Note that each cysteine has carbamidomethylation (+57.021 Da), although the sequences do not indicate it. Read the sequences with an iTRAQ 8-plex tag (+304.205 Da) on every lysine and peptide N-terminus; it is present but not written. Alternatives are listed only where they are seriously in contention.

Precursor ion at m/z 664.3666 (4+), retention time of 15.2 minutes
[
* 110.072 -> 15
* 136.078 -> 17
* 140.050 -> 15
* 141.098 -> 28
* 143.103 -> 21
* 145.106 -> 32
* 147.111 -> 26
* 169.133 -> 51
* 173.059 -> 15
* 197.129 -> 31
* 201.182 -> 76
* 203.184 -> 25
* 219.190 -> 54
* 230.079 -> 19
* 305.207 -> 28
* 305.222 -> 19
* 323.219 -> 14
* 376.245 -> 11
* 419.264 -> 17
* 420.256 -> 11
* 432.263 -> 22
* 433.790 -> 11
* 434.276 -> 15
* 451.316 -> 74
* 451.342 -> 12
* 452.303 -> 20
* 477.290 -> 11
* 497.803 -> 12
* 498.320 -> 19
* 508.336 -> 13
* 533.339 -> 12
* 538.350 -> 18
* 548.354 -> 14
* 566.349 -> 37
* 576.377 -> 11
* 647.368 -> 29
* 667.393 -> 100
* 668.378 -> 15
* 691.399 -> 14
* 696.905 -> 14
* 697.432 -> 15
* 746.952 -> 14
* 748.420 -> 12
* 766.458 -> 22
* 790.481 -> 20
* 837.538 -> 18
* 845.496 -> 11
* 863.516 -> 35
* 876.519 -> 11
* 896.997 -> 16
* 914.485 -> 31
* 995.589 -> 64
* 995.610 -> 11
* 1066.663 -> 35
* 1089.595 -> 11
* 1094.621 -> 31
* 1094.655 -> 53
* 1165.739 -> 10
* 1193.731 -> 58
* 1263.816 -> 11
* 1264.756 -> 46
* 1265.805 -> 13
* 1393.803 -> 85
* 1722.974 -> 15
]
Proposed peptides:
* KEEVVAEVNGGAPVTDK (high)
Calculated mass: 2653.5055 Da; Error: -25.7 ppm; Explained intensity: 41%
Peak labels: 667.39 -> y3, 1393.80 -> b7, 451.32 -> y1, 995.59 -> b3, 1193.73 -> b5, 1094.66 -> b4, 1264.76 -> b6, 566.35 -> y2, 1066.66 -> a4, 863.52 -> y5, 432.26 -> y5 2+, 766.46 -> y4, 746.95 -> b8 2+, 433.79 -> b2 2+, 845.50 -> y5-H2O, 1165.74 -> a5

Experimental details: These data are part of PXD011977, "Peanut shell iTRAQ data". organism=Arachis hypogaea. The sample: run type: fraction series; material: shell; extract: high-pH reversed-phase peptide fraction; itraq channels: mixed treatment conditions. Digestion: trypsin. The mass spectrometer used for acquisition was TripleTOF 5600.